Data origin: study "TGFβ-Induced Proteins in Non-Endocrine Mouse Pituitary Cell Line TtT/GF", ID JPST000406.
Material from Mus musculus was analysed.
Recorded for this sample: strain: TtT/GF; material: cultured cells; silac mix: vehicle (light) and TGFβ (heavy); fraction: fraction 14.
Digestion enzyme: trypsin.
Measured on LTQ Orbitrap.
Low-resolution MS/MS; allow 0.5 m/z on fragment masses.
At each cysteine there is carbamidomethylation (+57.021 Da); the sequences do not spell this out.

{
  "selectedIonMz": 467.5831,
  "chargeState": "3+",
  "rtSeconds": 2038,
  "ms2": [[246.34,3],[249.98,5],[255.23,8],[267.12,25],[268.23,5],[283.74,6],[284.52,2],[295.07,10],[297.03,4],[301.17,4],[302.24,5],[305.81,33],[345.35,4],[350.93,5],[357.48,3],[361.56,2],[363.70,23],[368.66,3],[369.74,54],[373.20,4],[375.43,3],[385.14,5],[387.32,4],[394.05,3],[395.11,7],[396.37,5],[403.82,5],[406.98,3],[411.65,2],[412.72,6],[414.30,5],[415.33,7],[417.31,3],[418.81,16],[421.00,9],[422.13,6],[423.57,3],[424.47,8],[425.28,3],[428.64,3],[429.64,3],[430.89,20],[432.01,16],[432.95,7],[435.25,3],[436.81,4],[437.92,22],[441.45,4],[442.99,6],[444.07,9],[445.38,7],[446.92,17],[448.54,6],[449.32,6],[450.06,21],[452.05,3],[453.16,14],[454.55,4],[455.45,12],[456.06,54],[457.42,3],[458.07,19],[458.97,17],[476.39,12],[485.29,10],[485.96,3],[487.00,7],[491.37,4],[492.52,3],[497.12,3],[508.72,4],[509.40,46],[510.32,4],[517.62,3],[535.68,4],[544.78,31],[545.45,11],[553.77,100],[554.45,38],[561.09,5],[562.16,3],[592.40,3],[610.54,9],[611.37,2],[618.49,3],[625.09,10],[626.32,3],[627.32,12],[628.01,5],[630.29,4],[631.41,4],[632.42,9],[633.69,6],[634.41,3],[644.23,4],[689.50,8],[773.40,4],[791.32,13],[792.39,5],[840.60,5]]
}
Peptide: FFHETETPR[Label:13C(6)]PK[Label:13C(6)], 0.99
Calculated mass: 1399.7287 Da
Matched intensity: 42%
Bonds covered: 7 of 10
Source protein: NADH dehydrogenase [ubiquinone] 1 alpha subcomplex subunit 6 (Ndufa6, Q9CQZ5)
Measured neutral mass: 1399.727 Da
Peak annotations:
| m/z | ion |
|---|---|
| 255.23 | y4^2 |
| 267.12 | a2 |
| 295.07 | b2 |
| 305.81 | y5^2 |
| 369.74 | y9^3 |
| 418.81 | y10^3 |
| 421.00 | y7^2 |
| 437.92 | b7-18^2 |
| 446.92 | b7^2 |
| 476.39 | y8-18^2 |
| 485.29 | y8^2 |
| 509.40 | y4 |
| 510.32 | y4 13C |
| 553.77 | y9^2 |
| 610.54 | y5 |
| 611.37 | y5 13C |
| 625.09 | b10^2 |
| 627.32 | y10^2 |
| 791.32 | b6 |
| 792.39 | b6 13C |